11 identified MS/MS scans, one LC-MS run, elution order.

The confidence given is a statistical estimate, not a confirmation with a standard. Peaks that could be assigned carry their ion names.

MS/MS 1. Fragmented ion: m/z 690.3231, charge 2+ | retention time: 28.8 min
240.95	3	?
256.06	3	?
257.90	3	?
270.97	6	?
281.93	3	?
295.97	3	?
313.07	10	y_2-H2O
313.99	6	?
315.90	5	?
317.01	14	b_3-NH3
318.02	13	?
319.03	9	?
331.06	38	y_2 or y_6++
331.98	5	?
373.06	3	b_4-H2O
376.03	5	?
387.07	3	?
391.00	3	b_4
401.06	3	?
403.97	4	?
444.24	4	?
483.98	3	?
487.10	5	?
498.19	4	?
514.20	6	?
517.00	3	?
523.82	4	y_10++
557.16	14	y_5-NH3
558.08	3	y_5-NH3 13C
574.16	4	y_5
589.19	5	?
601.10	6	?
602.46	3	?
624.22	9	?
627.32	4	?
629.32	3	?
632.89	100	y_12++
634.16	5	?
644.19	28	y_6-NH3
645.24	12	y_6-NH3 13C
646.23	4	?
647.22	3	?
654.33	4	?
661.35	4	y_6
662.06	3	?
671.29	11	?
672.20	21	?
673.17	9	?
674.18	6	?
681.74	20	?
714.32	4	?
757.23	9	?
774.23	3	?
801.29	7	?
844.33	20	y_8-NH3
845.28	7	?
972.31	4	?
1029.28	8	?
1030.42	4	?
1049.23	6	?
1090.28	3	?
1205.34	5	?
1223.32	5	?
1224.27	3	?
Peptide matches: {"DSMGQSLSGGERR": "almost certain"}
Modifications: none; Intensity explained: 48%; Precursor neutral mass: 1378.632 Da

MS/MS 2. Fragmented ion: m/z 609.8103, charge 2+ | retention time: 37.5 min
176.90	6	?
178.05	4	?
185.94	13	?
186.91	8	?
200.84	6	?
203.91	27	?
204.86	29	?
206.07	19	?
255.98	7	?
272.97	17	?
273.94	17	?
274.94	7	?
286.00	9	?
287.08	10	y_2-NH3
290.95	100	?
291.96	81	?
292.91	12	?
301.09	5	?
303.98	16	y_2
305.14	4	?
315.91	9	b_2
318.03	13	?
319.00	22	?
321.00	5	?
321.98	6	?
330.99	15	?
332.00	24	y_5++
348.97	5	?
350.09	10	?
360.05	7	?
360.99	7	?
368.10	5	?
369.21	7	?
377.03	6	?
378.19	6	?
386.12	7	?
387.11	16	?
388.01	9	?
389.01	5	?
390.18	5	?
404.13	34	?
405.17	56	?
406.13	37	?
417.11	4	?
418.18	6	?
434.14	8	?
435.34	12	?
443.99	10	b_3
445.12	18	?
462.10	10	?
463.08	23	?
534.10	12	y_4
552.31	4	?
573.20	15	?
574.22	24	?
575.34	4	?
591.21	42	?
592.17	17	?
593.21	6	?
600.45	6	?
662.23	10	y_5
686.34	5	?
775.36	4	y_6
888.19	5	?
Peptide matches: {"WEQIKTEER": "highly likely"}
Modifications: none; Intensity explained: 10%; Precursor neutral mass: 1217.606 Da

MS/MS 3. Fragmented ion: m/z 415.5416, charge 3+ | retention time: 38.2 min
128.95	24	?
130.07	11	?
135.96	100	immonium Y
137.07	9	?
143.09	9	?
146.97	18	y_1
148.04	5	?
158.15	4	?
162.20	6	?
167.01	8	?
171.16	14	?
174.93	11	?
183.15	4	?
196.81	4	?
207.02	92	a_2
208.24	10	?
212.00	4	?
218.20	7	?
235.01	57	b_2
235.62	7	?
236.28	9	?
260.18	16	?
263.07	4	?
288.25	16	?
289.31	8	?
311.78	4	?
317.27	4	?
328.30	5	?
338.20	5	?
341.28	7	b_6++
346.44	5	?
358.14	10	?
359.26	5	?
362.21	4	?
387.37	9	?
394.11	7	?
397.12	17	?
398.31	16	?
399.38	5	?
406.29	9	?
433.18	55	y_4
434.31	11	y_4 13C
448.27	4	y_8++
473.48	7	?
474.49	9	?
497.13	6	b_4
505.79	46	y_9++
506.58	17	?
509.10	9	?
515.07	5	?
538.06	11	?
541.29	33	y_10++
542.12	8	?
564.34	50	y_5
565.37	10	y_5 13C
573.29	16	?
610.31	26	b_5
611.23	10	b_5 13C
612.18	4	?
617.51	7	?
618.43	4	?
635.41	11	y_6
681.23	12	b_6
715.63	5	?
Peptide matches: {"YADM[Oxidation]LAMSAKK": "almost certain"}
Modifications: oxidation on M4; Intensity explained: 58%; Precursor neutral mass: 1243.603 Da

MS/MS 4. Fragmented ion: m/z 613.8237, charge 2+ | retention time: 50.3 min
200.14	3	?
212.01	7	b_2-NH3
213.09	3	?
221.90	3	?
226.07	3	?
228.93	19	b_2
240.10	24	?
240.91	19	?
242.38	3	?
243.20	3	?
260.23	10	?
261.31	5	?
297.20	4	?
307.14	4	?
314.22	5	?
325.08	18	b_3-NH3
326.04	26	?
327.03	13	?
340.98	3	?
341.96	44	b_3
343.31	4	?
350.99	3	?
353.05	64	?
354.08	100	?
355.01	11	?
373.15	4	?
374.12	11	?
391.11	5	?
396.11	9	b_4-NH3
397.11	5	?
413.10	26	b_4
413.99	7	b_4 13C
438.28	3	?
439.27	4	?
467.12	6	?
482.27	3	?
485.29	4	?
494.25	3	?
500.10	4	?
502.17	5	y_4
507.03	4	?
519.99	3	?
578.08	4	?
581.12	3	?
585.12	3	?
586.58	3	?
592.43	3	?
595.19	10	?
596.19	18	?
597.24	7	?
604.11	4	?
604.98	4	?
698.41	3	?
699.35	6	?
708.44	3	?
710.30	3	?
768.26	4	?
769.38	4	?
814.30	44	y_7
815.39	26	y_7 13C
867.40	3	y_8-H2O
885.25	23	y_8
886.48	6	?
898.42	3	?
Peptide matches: {"NNIAPQSPVMR": "highly likely"}
Modifications: none; Intensity explained: 33%; Precursor neutral mass: 1225.633 Da

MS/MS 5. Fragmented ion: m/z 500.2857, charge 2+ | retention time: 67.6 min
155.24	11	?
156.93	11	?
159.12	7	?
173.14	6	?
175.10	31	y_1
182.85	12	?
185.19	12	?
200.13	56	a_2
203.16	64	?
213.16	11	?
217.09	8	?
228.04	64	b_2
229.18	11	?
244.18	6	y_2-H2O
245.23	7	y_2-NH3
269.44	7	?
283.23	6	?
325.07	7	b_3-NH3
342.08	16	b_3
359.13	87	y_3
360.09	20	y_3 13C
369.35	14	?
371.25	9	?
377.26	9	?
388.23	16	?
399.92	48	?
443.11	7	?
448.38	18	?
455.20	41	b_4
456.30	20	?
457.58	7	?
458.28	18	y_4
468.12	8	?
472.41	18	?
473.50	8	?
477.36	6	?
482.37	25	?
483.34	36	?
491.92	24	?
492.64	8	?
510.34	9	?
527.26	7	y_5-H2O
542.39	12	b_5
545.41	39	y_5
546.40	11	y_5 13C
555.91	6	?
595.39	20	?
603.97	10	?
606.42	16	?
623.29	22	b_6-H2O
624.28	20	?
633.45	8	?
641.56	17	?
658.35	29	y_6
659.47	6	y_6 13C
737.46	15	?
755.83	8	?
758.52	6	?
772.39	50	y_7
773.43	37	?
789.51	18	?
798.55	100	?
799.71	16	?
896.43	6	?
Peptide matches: {"NINLSVPSR": "almost certain"}
Modifications: none; Intensity explained: 41%; Precursor neutral mass: 998.557 Da

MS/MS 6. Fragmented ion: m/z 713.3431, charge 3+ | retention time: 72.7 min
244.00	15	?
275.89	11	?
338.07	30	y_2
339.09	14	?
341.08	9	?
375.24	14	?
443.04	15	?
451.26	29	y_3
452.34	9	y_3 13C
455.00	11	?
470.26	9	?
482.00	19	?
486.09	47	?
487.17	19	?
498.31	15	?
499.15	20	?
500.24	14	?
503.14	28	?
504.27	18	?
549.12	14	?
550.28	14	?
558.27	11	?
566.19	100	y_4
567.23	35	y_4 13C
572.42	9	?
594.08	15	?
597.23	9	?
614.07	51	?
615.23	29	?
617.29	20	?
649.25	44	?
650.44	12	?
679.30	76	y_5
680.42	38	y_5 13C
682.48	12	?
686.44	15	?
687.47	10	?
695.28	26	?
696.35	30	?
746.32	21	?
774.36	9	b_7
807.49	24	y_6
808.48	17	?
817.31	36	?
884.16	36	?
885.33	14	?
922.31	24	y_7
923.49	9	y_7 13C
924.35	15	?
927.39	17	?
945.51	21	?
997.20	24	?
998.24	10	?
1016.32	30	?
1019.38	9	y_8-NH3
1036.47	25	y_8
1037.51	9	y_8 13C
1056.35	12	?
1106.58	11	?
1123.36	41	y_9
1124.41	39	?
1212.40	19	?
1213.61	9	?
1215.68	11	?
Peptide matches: {"ESDGEKQQLSNDQIDLYR": "almost certain"}
Modifications: none; Intensity explained: 33%; Precursor neutral mass: 2137.007 Da

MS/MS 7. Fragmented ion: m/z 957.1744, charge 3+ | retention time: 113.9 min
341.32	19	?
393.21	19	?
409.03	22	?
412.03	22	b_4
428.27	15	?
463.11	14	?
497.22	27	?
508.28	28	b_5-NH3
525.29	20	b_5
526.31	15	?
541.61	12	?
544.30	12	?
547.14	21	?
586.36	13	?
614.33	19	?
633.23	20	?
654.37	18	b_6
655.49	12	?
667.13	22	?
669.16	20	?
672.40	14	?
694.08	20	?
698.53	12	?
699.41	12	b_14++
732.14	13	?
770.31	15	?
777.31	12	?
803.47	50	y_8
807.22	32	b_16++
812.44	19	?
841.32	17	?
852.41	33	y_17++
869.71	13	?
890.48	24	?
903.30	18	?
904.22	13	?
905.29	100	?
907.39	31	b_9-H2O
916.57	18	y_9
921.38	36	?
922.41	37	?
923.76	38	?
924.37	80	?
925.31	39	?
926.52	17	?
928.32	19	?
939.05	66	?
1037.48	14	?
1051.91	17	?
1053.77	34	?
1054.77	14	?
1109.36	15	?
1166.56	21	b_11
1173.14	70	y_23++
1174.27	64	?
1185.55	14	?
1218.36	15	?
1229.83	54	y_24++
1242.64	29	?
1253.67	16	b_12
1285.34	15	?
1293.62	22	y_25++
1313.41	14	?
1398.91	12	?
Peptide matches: {"AIVQLEDGVQISSGDTLARIPQESGGTK": "highly likely"}
Modifications: none; Intensity explained: 28%; Precursor neutral mass: 2868.501 Da

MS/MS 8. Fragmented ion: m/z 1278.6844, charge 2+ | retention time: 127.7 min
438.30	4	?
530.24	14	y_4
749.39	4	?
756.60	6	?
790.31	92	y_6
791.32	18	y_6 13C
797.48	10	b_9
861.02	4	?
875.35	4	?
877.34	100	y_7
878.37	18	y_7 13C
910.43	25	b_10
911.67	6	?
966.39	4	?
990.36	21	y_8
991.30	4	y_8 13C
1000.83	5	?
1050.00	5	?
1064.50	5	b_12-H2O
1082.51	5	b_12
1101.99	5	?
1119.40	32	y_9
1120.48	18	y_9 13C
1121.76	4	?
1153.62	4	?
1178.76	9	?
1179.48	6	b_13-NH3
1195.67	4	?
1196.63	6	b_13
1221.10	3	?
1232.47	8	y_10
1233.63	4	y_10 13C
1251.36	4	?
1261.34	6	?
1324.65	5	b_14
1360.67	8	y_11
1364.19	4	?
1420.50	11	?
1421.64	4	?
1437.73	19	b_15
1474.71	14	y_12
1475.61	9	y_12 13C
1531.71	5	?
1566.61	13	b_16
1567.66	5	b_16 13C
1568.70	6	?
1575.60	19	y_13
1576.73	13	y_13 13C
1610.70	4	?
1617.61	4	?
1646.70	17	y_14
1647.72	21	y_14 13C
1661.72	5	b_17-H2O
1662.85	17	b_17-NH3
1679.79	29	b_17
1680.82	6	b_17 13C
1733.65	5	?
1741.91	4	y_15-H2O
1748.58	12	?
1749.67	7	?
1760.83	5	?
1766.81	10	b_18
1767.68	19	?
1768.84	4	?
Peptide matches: {"AIAAVGAENIATNQIELSPYLQNR": "highly likely"}
Modifications: none; Intensity explained: 78%; Precursor neutral mass: 2555.354 Da

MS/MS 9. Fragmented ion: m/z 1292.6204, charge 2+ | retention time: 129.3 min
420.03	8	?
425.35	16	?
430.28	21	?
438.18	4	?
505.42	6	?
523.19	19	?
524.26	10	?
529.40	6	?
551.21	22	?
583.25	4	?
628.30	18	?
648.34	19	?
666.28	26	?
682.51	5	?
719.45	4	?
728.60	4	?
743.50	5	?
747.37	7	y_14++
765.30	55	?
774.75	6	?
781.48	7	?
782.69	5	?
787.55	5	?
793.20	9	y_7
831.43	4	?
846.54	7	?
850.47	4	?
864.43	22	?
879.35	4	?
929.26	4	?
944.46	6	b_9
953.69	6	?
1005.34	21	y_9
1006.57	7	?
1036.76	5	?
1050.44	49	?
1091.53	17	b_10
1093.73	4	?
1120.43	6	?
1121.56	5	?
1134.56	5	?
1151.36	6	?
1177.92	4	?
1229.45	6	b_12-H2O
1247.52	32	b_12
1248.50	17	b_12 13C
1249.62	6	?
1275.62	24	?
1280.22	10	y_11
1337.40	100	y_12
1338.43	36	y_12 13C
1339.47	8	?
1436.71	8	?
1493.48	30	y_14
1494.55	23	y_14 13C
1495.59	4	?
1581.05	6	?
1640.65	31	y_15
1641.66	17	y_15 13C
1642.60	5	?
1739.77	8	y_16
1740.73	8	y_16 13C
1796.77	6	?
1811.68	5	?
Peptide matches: {"VIAYPTEAVFGVGC[Carbamidomethyl]DPDSETAVMR": "highly likely"}
Modifications: carbamidomethylation on C14; Intensity explained: 44%; Precursor neutral mass: 2583.226 Da

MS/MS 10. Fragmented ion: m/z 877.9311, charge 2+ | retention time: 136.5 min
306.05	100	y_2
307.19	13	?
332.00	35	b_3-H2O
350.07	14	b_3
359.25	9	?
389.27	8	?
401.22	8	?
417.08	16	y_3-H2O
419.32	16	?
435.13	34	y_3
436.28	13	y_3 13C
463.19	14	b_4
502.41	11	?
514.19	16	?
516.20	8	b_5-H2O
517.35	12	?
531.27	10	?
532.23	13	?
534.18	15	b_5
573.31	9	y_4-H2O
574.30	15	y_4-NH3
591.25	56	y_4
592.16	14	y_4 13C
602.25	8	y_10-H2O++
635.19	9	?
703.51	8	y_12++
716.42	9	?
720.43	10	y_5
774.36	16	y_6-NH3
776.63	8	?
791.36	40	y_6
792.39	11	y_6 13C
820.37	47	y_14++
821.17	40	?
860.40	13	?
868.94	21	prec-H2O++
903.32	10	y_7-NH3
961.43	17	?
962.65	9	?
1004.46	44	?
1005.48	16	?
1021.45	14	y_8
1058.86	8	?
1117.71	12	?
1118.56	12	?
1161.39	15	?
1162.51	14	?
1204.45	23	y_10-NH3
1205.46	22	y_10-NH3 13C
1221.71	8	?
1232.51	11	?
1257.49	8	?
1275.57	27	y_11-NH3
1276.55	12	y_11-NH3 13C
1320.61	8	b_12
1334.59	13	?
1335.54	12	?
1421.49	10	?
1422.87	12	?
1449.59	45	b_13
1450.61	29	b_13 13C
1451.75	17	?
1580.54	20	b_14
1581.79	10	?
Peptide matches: {"DSFLASLTEAEREMR": "almost certain"}
Modifications: none; Intensity explained: 62%; Precursor neutral mass: 1753.848 Da

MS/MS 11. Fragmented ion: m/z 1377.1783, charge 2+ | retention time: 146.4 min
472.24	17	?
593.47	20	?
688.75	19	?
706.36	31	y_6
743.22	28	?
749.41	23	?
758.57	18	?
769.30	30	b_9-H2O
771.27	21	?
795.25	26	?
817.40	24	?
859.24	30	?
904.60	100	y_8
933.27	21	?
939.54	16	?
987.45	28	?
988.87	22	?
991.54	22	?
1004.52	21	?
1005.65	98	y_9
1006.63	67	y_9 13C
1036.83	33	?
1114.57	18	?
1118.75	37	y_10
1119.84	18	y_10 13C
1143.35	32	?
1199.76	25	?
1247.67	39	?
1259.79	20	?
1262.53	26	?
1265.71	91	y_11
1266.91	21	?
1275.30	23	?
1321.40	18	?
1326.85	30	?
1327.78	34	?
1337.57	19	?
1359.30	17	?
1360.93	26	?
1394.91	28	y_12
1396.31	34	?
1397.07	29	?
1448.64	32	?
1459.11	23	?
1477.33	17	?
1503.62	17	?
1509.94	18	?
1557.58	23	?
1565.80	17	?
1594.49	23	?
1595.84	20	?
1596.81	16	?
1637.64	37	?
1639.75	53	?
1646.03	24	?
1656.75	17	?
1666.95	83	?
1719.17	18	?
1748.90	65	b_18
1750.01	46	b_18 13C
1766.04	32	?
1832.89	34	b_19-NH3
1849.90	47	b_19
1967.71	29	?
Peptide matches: {"SDDAVGGNAMAVASLEFITPTPFISDK": "highly likely"}
Modifications: none; Intensity explained: 35%; Precursor neutral mass: 2752.342 Da

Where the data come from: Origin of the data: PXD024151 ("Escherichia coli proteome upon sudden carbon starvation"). The sample was prepared from Escherichia coli. The digestion used trypsin. Precursors were fragmented using CID; instrument: LTQ Orbitrap Elite. MS2 resolution: low (0.5 m/z tolerance).